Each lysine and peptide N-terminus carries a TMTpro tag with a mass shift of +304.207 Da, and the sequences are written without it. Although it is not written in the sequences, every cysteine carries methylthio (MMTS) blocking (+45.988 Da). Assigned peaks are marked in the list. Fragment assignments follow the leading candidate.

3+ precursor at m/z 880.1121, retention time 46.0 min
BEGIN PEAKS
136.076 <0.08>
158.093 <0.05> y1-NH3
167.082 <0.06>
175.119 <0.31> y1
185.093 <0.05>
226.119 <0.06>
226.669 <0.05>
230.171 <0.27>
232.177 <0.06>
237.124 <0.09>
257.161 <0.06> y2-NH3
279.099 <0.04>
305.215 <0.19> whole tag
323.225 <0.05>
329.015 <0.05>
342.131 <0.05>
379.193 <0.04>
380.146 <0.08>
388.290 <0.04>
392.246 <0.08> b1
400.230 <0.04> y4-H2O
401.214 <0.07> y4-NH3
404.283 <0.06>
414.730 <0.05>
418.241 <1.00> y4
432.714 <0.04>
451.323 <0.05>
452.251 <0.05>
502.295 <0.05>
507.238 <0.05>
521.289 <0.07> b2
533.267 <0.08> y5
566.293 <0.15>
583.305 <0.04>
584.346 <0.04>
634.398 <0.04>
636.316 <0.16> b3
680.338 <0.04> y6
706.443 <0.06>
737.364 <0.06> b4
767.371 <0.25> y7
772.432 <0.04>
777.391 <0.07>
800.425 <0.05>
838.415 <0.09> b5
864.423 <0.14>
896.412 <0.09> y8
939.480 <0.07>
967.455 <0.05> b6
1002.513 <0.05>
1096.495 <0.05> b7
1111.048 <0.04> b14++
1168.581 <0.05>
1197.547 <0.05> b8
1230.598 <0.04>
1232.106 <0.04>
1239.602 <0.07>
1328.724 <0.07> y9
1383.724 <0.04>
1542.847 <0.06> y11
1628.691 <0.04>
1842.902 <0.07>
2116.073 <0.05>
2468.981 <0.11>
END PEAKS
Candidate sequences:
- SEDTTEETLKESFDGSVR: 0.99
Modified residues: only the fixed ones | Theoretical neutral mass: 2637.3267 Da | Explained intensity: 53% | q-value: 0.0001 | Organism: Homo sapiens | Precursor neutral mass: 2637.314 Da

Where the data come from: The sample material stems from Homo sapiens. Experimental condition: strain: LNCaP; material: nuclear lysate. Peptides were generated by digestion with trypsin. Instrument: Orbitrap Exploris 480, HCD.